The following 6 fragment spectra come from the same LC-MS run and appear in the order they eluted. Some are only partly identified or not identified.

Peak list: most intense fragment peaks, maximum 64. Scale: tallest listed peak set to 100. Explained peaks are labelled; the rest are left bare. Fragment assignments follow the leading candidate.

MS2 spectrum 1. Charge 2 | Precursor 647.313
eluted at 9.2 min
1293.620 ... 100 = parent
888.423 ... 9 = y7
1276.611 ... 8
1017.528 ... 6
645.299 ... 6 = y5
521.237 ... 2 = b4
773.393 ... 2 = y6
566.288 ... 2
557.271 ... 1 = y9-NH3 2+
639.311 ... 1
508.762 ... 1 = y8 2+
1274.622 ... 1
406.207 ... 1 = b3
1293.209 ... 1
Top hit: YNKDKYSGYR (prob. 90%)
Chemical formula: C58H84N16O18; Monoisotopic mass: 1292.6149 Da

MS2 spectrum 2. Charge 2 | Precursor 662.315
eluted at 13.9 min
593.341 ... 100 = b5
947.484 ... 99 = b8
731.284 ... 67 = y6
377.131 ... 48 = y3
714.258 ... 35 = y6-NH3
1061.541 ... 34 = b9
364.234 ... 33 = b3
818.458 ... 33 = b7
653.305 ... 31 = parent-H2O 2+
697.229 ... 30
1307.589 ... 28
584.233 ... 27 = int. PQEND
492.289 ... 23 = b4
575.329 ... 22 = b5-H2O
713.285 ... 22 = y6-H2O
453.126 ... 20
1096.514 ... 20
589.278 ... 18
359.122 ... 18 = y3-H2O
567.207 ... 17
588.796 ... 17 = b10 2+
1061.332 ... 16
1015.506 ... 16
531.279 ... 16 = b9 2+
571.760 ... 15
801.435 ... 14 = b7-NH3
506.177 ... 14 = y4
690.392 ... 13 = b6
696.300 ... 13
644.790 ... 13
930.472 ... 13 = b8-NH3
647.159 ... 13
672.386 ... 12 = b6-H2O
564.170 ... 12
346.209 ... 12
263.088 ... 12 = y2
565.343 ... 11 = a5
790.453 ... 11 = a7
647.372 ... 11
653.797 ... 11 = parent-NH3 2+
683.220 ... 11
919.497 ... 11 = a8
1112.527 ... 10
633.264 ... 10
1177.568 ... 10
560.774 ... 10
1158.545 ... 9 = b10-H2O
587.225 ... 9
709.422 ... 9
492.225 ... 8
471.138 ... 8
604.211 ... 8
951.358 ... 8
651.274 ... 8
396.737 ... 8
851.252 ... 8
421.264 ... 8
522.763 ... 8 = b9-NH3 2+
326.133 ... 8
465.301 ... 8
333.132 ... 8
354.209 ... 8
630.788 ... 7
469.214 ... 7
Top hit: LLHQTPQENDE (prob. 99%)
Chemical formula: C55H86N16O22; Monoisotopic mass: 1322.6103 Da; Organism: Flavobacterium johnsoniae

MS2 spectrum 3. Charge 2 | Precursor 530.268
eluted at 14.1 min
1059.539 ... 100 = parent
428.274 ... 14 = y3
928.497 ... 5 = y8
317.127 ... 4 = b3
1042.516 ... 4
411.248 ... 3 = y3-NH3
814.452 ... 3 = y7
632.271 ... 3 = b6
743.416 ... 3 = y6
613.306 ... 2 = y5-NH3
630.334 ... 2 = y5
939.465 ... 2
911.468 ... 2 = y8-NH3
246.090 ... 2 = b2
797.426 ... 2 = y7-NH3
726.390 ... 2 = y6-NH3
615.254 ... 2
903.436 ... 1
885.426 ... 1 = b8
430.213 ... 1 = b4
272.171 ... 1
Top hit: MNALSDPRR (prob. 90%)
Chemical formula: C42H74N16O14S; Monoisotopic mass: 1058.5291 Da; Organism: Flavobacterium johnsoniae

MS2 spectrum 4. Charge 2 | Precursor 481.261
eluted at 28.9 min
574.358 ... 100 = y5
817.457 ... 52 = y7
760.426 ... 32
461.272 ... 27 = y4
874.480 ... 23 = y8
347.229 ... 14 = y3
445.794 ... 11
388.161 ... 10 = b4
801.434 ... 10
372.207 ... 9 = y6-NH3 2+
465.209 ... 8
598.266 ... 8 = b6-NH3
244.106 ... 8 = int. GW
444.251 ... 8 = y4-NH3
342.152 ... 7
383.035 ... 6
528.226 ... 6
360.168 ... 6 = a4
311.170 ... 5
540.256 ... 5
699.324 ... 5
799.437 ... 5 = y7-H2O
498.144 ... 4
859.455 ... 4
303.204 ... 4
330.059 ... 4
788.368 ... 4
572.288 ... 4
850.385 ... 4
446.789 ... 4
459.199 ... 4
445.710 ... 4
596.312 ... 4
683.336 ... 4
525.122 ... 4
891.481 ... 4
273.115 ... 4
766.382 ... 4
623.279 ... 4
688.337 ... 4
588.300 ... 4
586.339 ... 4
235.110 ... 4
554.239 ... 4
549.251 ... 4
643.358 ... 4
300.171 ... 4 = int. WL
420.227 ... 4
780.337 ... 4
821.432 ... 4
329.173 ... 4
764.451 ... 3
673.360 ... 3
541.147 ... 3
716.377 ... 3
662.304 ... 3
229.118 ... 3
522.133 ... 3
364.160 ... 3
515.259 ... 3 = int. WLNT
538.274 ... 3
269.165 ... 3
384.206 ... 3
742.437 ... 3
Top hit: SGGWLNTVK (prob. 99%)
Chemical formula: C43H68N12O13; Monoisotopic mass: 960.5029 Da

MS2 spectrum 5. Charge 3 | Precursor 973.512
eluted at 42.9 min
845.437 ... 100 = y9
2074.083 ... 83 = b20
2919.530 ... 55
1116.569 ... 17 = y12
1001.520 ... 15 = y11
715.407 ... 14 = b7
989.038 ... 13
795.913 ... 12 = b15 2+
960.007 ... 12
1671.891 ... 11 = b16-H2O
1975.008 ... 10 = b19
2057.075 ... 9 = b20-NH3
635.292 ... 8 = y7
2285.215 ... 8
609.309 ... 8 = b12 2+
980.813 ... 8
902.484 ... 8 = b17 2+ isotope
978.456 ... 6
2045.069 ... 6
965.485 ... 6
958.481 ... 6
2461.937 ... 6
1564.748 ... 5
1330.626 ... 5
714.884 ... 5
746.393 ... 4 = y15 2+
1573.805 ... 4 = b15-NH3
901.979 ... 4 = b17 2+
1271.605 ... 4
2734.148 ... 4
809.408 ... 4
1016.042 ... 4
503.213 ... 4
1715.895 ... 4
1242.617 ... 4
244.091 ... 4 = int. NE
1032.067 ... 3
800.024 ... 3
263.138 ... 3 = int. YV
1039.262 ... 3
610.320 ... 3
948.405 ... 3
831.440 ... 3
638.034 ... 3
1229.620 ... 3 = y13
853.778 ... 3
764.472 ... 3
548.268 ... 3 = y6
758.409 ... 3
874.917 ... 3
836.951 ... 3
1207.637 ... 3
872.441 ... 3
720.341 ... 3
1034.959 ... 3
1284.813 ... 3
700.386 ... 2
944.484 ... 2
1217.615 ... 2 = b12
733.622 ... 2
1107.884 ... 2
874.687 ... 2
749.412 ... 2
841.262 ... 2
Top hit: VRGTTSITGTNEPLYVIDGVPISGDATGK (prob. 90%)
Chemical formula: C126H208N34O45; Monoisotopic mass: 2917.5033 Da

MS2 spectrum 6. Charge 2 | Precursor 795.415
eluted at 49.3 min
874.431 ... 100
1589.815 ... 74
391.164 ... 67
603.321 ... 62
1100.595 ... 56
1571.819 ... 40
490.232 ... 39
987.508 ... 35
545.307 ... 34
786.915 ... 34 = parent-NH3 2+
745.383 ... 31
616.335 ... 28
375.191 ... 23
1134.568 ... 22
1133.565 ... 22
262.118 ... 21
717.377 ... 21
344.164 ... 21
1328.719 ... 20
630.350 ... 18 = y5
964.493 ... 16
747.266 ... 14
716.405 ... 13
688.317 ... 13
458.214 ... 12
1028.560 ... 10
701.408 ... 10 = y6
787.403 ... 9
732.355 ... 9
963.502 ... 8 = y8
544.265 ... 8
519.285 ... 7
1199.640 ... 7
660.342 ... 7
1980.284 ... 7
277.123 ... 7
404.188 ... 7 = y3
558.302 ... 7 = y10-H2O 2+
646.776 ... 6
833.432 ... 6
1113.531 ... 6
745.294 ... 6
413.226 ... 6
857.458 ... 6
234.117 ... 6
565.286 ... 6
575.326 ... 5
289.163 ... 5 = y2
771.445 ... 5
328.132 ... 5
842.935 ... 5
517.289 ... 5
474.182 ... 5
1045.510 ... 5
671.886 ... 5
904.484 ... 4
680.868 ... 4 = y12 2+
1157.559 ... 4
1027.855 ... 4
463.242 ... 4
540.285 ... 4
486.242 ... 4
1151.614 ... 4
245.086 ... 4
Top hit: QTNIGLDFALLDNR (prob. 35%); alternatively QTNLGLDFALLDNR (prob. 35%); alternatively something else (prob. 30%)

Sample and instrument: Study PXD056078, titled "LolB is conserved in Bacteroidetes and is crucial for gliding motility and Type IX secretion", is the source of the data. Derived from Flavobacterium johnsoniae. Proteins were proteolysed with trypsin. Note that the instrument was timsTOF Pro.